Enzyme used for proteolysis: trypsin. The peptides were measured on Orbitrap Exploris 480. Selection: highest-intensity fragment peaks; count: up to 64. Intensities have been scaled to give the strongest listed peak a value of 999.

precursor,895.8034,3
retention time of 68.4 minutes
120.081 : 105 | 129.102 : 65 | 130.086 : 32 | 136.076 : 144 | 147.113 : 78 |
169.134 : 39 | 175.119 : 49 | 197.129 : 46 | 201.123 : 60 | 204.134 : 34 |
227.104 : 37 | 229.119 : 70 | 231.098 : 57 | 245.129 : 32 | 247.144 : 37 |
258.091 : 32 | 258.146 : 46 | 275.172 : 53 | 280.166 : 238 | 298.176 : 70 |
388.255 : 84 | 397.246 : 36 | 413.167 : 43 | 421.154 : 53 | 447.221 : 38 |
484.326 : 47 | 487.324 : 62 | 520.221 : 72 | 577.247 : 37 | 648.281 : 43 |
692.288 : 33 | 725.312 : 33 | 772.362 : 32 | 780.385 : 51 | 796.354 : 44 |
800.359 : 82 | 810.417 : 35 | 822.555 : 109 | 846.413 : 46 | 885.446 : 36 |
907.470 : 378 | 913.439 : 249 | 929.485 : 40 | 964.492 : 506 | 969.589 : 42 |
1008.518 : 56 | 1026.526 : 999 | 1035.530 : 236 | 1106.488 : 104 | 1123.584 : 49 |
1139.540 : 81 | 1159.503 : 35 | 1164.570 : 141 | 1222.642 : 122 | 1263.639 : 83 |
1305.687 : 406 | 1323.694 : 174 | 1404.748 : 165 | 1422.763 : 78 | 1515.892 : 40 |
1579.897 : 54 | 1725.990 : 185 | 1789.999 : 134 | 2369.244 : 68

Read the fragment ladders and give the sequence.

Precursor m/z = 895.8034, charge = 3+, neutral mass = 2684.388 Da.

y ladder from the C-terminus, baseline water + proton = 19.018:
y1 147.113: +128.095 = K
y2 275.172: +128.059 = Q
y3 388.255: +113.083 = L/I
y4 487.324: +99.069 = V
y6 810.417: +323.093 = a gap that may be C(+57.02) + Y (this step gives no order)
y7 907.470: +97.053 = P
y8 964.492: +57.022 = G
y9 1035.530: +71.038 = A
y10 1164.570: +129.040 = E
y11 1263.639: +99.069 = V
From the last y ion to the intact peptide (MH+): 1421.76 = a gap, not read here

Beginning at a proton (1.007), read the b ions from the N-terminus:
b2 247.144: +246.137 = a gap that may be F + V (this step gives no order)
b 800.359: +553.215 = a gap, not read here
b 913.439: +113.080 = L/I
b 1026.526: +113.087 = L/I
b 1123.584: +97.058 = P
b 1222.642: +99.058 = V
b 1323.694: +101.052 = T
b 1422.763: +99.069 = V

What the steps support is <246.137><553.215>LLPVTVVEAGP<323.093>VLQK; they leave the rest open. L = Leu or Ile.

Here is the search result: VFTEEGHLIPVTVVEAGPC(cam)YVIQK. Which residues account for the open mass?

VF accounts for the 246.137 gap (calc. 246.137).
TEEGH accounts for the 553.215 gap (calc. 553.213).
C(cam)Y accounts for the 323.093 gap (calc. 323.094).
Total: 2684.388 Da calculated, 2684.388 Da from the precursor.

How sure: 0.99
Peaks accounted for: 147.11 y1 | 275.17 y2 | 388.26 y3 | 487.32 y4 | 810.42 y6 | 907.47 y7 | 964.49 y8 | 1035.53 y9 | 1164.57 y10 | 1263.64 y11 | 247.14 b2 | 800.36 b7 | 913.44 b8 | 1026.53 b9 | 1123.58 b10 | 1222.64 b11 | 1323.69 b12 | 1422.76 b13 | 129.10 y1-H2O | 130.09 y1-NH3 | 258.15 y2-NH3 | 1008.52 b9-H2O | 1305.69 b12-H2O | 1404.75 b13-H2O | 929.49 b18-H2O²⁺ | 772.36 a7 | 885.45 a8 | 169.13 int(PV-CO) | 197.13 int(PV) | 201.12 int(VT) | 229.12 int(VE) | 231.10 int(TE) | 258.09 int(PC(cam)) | 280.17 int(PVT-H2O) | 298.18 int(PVT) | 397.25 int(PVTV) | 421.15 int(PC(cam)Y) | 520.22 int(PC(cam)YV) | 120.08 imm(F) | 136.08 imm(Y)